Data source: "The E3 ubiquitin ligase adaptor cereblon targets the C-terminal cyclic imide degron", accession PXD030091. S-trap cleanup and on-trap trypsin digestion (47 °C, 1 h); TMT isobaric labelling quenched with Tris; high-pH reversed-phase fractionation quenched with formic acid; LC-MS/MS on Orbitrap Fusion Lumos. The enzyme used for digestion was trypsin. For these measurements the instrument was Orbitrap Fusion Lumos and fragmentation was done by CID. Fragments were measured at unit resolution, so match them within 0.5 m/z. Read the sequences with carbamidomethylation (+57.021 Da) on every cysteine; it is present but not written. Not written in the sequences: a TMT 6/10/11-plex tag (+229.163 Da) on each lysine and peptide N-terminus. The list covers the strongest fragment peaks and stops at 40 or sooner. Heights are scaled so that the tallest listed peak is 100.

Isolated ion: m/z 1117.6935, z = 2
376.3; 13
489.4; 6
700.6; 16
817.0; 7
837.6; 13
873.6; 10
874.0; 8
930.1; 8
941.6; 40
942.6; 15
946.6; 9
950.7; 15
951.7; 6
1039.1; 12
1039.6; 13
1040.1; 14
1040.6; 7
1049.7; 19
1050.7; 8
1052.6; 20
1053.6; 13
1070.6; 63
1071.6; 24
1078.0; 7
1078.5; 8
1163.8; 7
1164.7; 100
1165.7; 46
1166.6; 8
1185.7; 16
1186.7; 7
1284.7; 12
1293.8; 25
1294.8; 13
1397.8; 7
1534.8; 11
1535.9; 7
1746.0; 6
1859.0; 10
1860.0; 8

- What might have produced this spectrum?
  LKHLVDEPQNLIK
Posterior probability: 0.99

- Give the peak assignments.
  376.3 = y1; 489.4 = y2; 700.6 = b2; 817.0 = b10++; 837.6 = b3; 873.6 = b11++; 930.1 = b12++; 941.6 = y6; 942.6 = y6 isotope; 946.6 = y12++; 950.7 = b4; 951.7 = b4 isotope; 1049.7 = b5; 1050.7 = b5 isotope; 1052.6 = y7-H2O; 1070.6 = y7; 1071.6 = y7 isotope; 1164.7 = b6; 1165.7 = b6 isotope; 1185.7 = y8; 1186.7 = y8 isotope; 1284.7 = y9; 1293.8 = b7; 1294.8 = b7 isotope; 1397.8 = y10; 1534.8 = y11; 1535.9 = y11 isotope; 1746.0 = b11; 1859.0 = b12; 1860.0 = b12 isotope

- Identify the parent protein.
  Albumin (ALB, P02769, Bos taurus), residues 400 to 412.